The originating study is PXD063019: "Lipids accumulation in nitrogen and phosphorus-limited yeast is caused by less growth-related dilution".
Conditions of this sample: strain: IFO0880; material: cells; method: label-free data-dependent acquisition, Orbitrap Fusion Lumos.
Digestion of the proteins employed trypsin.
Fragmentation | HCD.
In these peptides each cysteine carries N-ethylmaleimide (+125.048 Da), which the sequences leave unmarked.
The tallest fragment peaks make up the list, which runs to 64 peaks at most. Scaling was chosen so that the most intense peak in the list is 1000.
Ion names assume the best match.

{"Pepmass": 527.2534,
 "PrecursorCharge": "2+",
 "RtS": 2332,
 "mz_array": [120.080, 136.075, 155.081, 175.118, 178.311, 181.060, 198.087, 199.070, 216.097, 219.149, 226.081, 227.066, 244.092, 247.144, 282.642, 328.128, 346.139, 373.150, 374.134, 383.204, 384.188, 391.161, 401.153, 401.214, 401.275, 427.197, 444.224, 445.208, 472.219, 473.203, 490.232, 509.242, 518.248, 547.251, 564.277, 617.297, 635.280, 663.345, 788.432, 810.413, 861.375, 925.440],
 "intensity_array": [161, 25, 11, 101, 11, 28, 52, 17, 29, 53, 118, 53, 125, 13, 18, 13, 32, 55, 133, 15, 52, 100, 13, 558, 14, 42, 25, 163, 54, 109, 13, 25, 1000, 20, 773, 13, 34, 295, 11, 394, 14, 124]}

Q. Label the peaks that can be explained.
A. y1 +R at 175.118, y3 +PE at 401.214, y4 +Y at 564.277, y4^2 at 282.642, y5 +V at 663.345, y6 +F at 810.413, y7 +D at 925.440, b2 +QD at 244.092, b3 +F at 391.161, b4 +V at 490.232, y3-H2O at 383.204, y3-NH3 at 384.188, y4-NH3 at 547.251, b2-H2O at 226.081, b2-NH3 at 227.066, b3-H2O at 373.150, b3-NH3 at 374.134, b4-H2O at 472.219, b4-NH3 at 473.203, b5-H2O at 635.280, b7-H2O at 861.375, a2 at 216.097, precursor-H2O^2 at 518.248, int FV-CO at 219.149, int FV at 247.144, Imm-F at 120.080, Imm-Y at 136.075

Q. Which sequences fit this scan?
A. QDFVYPER
Match confidence: 99%

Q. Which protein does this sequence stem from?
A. FGENESH: predicted gene_6.308 protein (FGENESH: predicted gene_6.308, A0A0K3CG75, Rhodotorula toruloides), residues 439 to 446 (shared; other genes: 1).

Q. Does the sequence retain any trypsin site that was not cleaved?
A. Missed cleavages: none.

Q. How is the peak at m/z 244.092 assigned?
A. That peak, m/z 244.092, is b2: the first 2 residues (QD), charge 1+.